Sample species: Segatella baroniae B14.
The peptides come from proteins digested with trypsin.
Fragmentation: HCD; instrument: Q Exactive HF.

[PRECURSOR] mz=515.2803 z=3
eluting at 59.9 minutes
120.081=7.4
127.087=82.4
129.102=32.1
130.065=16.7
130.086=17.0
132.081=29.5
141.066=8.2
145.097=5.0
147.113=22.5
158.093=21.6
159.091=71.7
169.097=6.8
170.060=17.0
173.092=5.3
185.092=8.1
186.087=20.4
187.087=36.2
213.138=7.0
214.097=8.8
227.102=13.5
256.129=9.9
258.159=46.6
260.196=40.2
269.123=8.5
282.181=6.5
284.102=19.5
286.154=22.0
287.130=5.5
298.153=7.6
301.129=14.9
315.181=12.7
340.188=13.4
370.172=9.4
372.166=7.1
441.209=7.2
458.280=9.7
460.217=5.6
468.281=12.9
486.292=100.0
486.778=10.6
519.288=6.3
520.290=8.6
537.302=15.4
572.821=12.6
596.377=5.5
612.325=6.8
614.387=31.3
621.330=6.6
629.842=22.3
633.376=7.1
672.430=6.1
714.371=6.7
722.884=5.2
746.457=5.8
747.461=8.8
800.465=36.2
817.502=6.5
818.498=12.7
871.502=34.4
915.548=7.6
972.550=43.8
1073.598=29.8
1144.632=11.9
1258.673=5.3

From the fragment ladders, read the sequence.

Neutral precursor mass: 1542.819 Da, from m/z 515.2803 at charge 3+.

y fragments, read from the C-terminus, starting with one water and one proton (19.018):
y1 147.113: +128.095 = K
y2 260.196: +113.083 = L/I
y4 486.292: +226.096 = tentatively E + P, order unknown
y5 614.387: +128.095 = K
y6 800.465: +186.078 = W
y7 871.502: +71.037 = A
y8 972.550: +101.048 = T
y9 1073.598: +101.048 = T
y10 1144.632: +71.034 = A
y11 1258.673: +114.041 = N
Between the last y ion and the whole peptide (MH+): 285.15 = tentatively E + R, or V + W, order unknown

Reading, N- to C-terminus: <gap 285.15>NATTAWK<gap 226.096>LK (unresolved stretches are given as masses). L is written for L/I.

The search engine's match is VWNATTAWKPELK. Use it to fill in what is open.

Gap 285.15 -> VW (285.148)
Gap 226.096 -> PE (226.095)
Whole peptide: calculated 1542.819 Da, measured 1542.819.

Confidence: 0.99
What each peak is:
y1-18 129.102
y1-17 130.086
int. AT-28 145.097
y1 147.113
int. NA-28 158.093
Imm-W 159.091
int. AT 173.092
int. NA 186.087
int. PE 227.102
a2 258.159
y2 260.196
b2 286.154
int. WN 301.129
int. WK 315.181
int. PEL 340.188
int. WNA 372.166
int. TTAW 460.217
y4-18 468.281
y4 486.292
y8^2+ 486.778
y9^2+ 537.302
y10^2+ 572.821
y5-18 596.377
y5 614.387
y11-17^2+ 621.330
y11^2+ 629.842
y12-17^2+ 714.371
y12^2+ 722.884
y6 800.465
y7 871.502
y8 972.550
y9 1073.598
y10 1144.632
y11 1258.673